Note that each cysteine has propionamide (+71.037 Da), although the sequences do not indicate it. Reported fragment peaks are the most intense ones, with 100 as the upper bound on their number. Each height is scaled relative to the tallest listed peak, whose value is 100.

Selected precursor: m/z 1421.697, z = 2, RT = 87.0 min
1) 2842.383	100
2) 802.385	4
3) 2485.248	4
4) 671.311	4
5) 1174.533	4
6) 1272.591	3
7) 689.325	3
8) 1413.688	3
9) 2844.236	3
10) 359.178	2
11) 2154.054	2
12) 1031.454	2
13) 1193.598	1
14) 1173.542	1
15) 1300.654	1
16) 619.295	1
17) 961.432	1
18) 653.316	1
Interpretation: NMITGTAPLDGCILVVAANDGPM[+15.9949]PQTR
Reliability: toss-up
What each peak is:
| m/z | ion |
|---|---|
| 802.385 | y(7) |
| 1031.454 | y(9) |
| 1173.542 | y(11) |
| 1272.591 | y(12) |
| 2154.054 | y(20) |
| 359.178 | b(3) |
| 689.325 | b(7) |
| 671.311 | b(7)-H2O |
| 2842.383 | parent |

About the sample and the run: Species: Homo sapiens. Digested with trypsin. The instrument was timsTOF Pro.